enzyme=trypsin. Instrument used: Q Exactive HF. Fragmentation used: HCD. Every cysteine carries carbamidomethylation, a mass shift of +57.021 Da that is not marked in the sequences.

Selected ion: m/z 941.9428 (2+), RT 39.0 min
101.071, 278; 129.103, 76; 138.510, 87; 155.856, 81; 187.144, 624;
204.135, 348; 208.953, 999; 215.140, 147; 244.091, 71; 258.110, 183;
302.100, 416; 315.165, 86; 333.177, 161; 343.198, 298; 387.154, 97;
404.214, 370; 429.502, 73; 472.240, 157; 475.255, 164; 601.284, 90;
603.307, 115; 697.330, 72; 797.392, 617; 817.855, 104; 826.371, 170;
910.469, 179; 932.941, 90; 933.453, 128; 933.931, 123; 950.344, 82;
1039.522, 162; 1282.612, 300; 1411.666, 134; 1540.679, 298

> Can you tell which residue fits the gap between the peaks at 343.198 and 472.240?
Gap of 129.042 observed, consistent with residue mass 129.043 for glutamate (E).

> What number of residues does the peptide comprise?
Number of residues: 17.

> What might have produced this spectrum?
TLQEENEEIGHQAAEGK
Probability correct: 99%
Not ruled out: nothing close

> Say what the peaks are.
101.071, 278 immonium Q; 129.103, 76 y_1-H2O+; 138.510, 87 ?; 155.856, 81 ?; 187.144, 624 a_2+;
204.135, 348 y_2+; 208.953, 999 ?; 215.140, 147 b_2+; 244.091, 71 ?; 258.110, 183 internal-QE;
302.100, 416 ?; 315.165, 86 y_3-H2O+; 333.177, 161 y_3+; 343.198, 298 b_3+; 387.154, 97 internal-QEE;
404.214, 370 y_4+; 429.502, 73 ?; 472.240, 157 b_4+; 475.255, 164 y_5+; 601.284, 90 b_5+;
603.307, 115 y_6+; 697.330, 72 y_13-H2O++; 797.392, 617 y_8+; 817.855, 104 ?; 826.371, 170 b_7-H2O+;
910.469, 179 y_9+; 932.941, 90 precursor-H2O++; 933.453, 128 ?; 933.931, 123 ?; 950.344, 82 ?;
1039.522, 162 y_10+; 1282.612, 300 y_12+; 1411.666, 134 y_13+; 1540.679, 298 y_14+

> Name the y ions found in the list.
y2, y3, y4, y5, y6, y8, y9, y10, y12, y13 and y14.

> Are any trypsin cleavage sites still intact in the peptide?
None were missed.

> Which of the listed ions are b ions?
b2, b3, b4 and b5.

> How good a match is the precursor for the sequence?
The calculated m/z comes out at 941.9425, for an error of +0.3 ppm.